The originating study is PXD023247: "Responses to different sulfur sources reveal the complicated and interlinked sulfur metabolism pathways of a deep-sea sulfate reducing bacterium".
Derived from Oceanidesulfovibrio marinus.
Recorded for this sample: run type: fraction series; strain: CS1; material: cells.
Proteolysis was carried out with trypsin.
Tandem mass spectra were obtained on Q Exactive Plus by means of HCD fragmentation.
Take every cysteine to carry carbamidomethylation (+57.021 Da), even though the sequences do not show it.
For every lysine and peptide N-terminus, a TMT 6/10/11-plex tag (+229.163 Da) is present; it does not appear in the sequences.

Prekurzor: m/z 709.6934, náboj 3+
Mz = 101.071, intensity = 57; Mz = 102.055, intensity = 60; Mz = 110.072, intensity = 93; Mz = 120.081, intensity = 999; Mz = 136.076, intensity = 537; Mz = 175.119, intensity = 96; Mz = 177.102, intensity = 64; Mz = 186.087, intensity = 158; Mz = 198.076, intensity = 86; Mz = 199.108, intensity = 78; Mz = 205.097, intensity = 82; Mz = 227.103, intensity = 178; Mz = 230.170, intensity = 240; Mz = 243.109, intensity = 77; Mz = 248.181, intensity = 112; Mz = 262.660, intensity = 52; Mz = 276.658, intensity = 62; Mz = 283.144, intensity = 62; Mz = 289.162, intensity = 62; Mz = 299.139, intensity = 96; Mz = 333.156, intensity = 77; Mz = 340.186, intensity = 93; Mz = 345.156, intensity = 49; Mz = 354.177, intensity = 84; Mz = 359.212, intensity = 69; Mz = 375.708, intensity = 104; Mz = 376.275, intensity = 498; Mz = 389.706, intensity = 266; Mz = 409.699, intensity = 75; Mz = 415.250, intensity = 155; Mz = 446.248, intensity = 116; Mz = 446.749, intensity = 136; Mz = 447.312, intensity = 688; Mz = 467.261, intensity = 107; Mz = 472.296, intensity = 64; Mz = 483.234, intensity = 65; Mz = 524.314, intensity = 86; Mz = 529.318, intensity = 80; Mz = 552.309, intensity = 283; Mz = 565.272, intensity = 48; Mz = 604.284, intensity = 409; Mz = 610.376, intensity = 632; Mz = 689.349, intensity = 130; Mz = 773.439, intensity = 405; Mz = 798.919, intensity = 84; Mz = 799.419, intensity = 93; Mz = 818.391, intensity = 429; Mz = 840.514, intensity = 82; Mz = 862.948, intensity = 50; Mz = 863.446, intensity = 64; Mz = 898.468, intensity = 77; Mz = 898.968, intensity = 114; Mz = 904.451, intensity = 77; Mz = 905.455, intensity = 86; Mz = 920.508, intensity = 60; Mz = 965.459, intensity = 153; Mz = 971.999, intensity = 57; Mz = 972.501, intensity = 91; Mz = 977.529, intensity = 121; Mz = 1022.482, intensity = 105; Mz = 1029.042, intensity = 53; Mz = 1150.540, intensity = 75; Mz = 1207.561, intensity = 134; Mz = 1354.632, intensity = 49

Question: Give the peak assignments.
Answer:
  376.275 y1 +K
  447.312 y2 +A
  610.376 y3 +Y
  773.439 y4 +Y
  920.508 y5 +F
  977.529 y6 +G
  359.212 b1 +E
  472.296 b2 +L
  529.318 b3 +G
  689.349 b4 +C
  818.391 b5 +E
  965.459 b6 +F
  1022.482 b7 +G
  1150.540 b8 +Q
  1207.561 b9 +G
  1354.632 b10 +F
  177.102 int(FG-CO)
  186.087 int(GQ)
  205.097 int(FG)
  243.109 int(GQG)
  333.156 int(FGQ)
  101.071 Imm-Q
  102.055 Imm-E
  120.081 Imm-F
  136.076 Imm-Y
  230.170 whole tag

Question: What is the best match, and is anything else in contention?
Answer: ELGCEFGQGFYYAK
Assignment confidence: 0.99
Other possibilities: none

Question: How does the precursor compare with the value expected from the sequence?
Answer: +1.6 ppm, based on a calculated m/z of 709.6922.